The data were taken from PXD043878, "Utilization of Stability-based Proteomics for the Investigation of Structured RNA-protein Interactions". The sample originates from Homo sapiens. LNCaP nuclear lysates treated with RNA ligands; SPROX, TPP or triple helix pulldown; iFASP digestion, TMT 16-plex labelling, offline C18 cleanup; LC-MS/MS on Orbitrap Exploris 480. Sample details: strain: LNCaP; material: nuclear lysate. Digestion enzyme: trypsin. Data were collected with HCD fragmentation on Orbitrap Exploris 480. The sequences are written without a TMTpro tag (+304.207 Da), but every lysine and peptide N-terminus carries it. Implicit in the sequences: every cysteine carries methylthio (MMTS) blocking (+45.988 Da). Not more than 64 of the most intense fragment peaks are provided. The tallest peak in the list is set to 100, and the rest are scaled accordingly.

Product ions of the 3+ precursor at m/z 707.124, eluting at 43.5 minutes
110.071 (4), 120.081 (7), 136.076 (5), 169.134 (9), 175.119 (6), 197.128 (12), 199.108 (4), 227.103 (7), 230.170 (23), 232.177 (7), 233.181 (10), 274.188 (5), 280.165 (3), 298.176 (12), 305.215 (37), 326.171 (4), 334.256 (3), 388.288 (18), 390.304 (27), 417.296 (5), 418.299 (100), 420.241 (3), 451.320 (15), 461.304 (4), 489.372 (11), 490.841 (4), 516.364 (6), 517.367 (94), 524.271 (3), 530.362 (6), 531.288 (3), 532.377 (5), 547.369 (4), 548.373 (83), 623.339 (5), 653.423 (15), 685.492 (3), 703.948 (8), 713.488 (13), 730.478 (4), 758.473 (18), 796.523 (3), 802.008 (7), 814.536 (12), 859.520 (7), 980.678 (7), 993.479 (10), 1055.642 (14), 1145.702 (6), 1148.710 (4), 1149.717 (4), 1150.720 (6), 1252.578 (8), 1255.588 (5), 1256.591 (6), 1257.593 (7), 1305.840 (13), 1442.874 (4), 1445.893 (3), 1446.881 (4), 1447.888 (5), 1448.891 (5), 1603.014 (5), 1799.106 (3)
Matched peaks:
  451.32 y1 +K
  548.37 y2 +P
  980.68 y3 +K
  490.84 y3(2+)
  1305.84 y6 +PEV
  653.42 y6(2+)
  703.95 y7(2+) +T
  1603.01 y9 +PV
  802.01 y9(2+)
  418.30 b1 +L
  517.37 b2 +V
  713.49 b4 +PV
  814.54 b5 +T
  530.36 y2-H2O
  796.52 b5-H2O
  390.30 a1
  489.37 a2
  685.49 a4
  169.13 VP-CO internal
  197.13 VP internal
  199.11 TP internal
  227.10 PE internal
  280.17 PVT-H2O internal
  298.18 PVT internal
  326.17 PEV internal
  524.27 PVTPE internal
  532.38 VK internal
  623.34 PVTPEV internal
  758.47 PEVK internal
  305.22 intact tag
Peptide candidates:
- LVPVTPEVKPK, probability 0.99
Modifications: only the fixed ones
Calculated monoisotopic mass: 2118.3598 Da
Intensity explained: 71%
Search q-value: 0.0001
From protein: High mobility group nucleosome-binding domain-containing protein 5 (HMGN5, P82970)
Position in protein: 27-37
Organism: Homo sapiens
Specificity: one end was not made by the enzyme
Stretches of unproven order: P3-V4, P6-V8